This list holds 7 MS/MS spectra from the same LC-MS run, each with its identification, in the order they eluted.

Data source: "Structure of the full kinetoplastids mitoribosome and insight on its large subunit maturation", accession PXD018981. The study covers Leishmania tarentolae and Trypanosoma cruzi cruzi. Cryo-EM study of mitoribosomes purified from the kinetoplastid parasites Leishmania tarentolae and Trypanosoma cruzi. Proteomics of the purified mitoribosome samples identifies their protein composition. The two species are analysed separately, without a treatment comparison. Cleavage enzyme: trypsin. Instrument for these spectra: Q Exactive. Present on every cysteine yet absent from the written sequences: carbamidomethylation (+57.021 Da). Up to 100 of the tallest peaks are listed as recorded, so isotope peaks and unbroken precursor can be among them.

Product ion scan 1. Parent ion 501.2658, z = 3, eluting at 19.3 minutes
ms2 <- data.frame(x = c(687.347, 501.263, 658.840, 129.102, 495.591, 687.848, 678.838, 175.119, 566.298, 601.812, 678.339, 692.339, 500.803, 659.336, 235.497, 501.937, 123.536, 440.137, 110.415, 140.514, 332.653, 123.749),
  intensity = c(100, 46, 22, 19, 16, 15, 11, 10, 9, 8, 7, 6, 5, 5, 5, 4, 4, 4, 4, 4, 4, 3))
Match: KGNATQSRNELQR
Probability: 90%
Lower-ranked matches: -
Modifications: none | Molecular formula: C59H104N24O22 | Cleavages seen: 5 of 12
Identified fragments:
175.119,y1
495.591,precursor-17^3+
501.263,precursor^3+
566.298,y9^2+
601.812,y10^2+
658.840,y11^2+
659.336,y11^2+ 13C
678.339,y12-18^2+
678.838,y12-17^2+
687.347,b7

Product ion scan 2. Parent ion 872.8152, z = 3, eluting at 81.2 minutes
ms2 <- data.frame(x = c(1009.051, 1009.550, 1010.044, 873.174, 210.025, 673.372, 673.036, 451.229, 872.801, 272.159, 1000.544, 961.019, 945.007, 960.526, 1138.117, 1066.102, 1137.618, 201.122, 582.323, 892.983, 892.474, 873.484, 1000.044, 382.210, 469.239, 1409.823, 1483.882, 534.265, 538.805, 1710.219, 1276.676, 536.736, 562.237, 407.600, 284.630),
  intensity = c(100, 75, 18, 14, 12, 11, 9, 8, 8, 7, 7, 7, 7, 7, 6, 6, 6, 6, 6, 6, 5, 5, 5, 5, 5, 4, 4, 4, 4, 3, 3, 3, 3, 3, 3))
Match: SIAAGSLPPEANVAAVRPVPGKHYSK
Probability: 90%
Lower-ranked matches: -
Modifications: none | Molecular formula: C117H190N34O34 | Cleavages seen: 6 of 25 | Species: Trypanosoma cruzi
Identified fragments:
201.122,b2
272.159,b3
382.210,b5-18
469.239,b6-18
534.265,y4
582.323,b7-18
960.526,y18^2+
1000.044,y19-18^2+
1000.544,y19-17^2+
1009.051,y19^2+
1009.550,y19^2+ 13C
1010.044,y19^2+ 13C2
1137.618,y22^2+
1138.117,y22^2+ 13C

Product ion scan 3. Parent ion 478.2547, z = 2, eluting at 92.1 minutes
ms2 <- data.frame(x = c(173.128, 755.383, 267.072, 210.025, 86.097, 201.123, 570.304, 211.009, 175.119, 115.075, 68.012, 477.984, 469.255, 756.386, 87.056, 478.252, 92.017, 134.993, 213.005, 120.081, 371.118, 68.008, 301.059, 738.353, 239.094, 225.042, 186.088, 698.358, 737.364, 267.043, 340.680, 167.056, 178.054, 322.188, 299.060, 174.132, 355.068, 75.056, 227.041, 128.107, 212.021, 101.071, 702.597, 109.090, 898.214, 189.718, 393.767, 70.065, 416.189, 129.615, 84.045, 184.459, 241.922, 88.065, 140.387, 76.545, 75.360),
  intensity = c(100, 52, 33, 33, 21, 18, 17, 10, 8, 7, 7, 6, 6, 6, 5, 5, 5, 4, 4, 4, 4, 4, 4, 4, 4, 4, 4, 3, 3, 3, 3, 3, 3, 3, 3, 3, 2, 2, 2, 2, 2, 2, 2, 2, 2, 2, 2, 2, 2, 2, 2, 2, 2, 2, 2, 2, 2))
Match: SLGQTFFR
Probability: 99%
Lower-ranked matches: -
Modifications: none | Molecular formula: C44H66N12O12 | Cleavages seen: 6 of 7
Identified fragments:
84.045,immonium Q-17
86.097,immonium L/I
101.071,immonium Q
120.081,immonium F
173.128,a2
174.132,a2 13C
175.119,y1
186.088,int GQ
201.123,b2
322.188,y2
340.680,y5-18^2+
469.255,y3
478.252,precursor^2+
570.304,y4
698.358,y5
738.353,y6-17
755.383,y6
756.386,y6 13C

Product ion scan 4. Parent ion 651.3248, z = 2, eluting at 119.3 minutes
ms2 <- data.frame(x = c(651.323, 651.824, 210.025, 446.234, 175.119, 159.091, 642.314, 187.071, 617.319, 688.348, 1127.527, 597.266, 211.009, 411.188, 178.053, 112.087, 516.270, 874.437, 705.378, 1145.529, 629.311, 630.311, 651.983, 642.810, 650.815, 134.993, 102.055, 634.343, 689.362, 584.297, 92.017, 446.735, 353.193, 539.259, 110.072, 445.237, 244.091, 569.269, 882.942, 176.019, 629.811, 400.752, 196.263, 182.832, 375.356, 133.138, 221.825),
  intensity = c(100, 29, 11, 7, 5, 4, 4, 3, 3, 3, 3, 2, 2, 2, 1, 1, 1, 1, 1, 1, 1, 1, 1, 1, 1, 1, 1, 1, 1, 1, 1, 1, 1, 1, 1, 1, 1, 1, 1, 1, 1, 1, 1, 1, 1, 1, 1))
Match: (-17.03)-QLGEWATAMRR
Probability: 99%
Lower-ranked matches: -
Modifications: cyclisation to pyroglutamate on the N-terminus | Molecular formula: C56H88N18O16S | Cleavages seen: 5 of 10
Identified fragments:
102.055,immonium E
112.087,immonium R-17
159.091,immonium W
175.119,y1
187.071,int GE
353.193,y6^2+
411.188,b4
445.237,y3-17
446.234,y7^2+
446.735,y7^2+ 13C
516.270,y4-17
539.259,y9^2+
569.269,a5
597.266,b5
617.319,y5-17
634.343,y5
642.314,precursor-18^2+
642.810,precursor-18^2+ 13C
651.323,precursor^2+
651.824,precursor^2+ 13C
688.348,y6-17
705.378,y6
874.437,y7-17
1127.527,b10

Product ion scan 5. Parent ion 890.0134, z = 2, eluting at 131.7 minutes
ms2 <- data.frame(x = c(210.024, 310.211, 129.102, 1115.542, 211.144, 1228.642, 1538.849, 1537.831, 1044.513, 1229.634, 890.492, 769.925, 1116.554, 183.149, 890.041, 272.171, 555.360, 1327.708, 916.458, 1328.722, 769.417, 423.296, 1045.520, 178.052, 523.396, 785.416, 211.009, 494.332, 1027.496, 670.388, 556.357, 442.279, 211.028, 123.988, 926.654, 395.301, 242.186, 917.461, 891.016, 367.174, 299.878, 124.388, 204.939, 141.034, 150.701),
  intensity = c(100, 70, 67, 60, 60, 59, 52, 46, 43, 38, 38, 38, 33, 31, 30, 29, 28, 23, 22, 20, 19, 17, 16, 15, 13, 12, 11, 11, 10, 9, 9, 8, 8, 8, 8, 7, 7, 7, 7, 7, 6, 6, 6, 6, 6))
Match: KIPLVLAQMDDLGIPR
Probability: 99%
Lower-ranked matches: -
Modifications: none | Molecular formula: C80H139N21O22S | Cleavages seen: 11 of 15
Identified fragments:
183.149,int IP-28
211.144,int IP
242.186,b2
272.171,y2
310.211,int PLV
423.296,int IPLV
442.279,y4
494.332,int PLVLA
555.360,y5
670.388,y6
769.417,y14^2+
785.416,y7
916.458,y8
917.461,y8 13C
1027.496,y9-17
1044.513,y9
1045.520,y9 13C
1115.542,y10
1116.554,y10 13C
1228.642,y11
1327.708,y12
1328.722,y12 13C
1537.831,y14

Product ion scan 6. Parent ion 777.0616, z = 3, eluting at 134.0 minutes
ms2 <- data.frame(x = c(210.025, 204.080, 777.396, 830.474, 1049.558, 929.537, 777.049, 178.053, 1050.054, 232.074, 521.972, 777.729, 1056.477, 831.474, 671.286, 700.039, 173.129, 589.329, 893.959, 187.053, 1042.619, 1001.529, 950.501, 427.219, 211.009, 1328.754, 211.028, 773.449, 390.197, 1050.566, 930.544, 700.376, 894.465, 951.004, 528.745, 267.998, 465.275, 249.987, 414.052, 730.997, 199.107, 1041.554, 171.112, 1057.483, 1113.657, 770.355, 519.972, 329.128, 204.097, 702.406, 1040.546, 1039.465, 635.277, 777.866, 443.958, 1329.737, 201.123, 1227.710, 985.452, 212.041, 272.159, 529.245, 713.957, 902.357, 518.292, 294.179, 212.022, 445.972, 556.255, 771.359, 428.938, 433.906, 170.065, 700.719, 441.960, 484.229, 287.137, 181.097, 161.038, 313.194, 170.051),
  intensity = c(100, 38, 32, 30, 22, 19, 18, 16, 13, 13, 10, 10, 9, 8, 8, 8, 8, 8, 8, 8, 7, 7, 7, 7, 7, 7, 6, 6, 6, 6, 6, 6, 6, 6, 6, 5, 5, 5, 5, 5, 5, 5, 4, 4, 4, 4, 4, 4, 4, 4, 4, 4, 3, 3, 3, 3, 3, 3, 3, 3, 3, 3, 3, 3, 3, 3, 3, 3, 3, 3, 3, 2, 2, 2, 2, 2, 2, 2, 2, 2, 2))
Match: CAPTLDEDVTNALVGALAKNEK
Probability: 99%
Lower-ranked matches: -
Modifications: only the fixed ones | Molecular formula: C98H165N27O36S | Cleavages seen: 16 of 21
Identified fragments:
204.080,a2
232.074,b2
329.128,b3
390.197,y3
427.219,int PTLD
465.275,y9^2+
518.292,y4
589.329,y5
671.286,int PTLDED
700.039,y20^3+
700.376,y20^3+ 13C
702.406,y6
773.449,y7
830.474,y8
831.474,y8 13C
893.959,y17^2+
894.465,y17^2+ 13C
902.357,b8
929.537,y9
930.544,y9 13C
950.501,y18^2+
951.004,y18^2+ 13C
1040.546,y20-18^2+
1042.619,y10
1049.558,y20^2+
1050.054,y20^2+ 13C
1113.657,y11
1227.710,y12
1328.754,y13

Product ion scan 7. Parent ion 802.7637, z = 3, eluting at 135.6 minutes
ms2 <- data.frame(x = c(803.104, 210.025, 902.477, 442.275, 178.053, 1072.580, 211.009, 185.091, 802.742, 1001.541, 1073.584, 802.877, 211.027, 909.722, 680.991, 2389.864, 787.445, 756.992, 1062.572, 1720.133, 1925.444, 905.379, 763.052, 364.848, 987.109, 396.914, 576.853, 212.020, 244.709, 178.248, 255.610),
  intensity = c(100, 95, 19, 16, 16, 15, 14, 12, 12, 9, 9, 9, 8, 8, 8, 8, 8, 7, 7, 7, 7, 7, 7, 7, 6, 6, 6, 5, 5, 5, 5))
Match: SPVNYNLLTGFKAVDTMIPIGR
Probability: 90%
Lower-ranked matches: -
Modifications: none | Molecular formula: C109H176N28O31S | Cleavages seen: 6 of 21
Identified fragments:
185.091,b2
442.275,y4
787.445,y7
902.477,y8
1001.541,y9
1072.580,y10
1073.584,y10 13C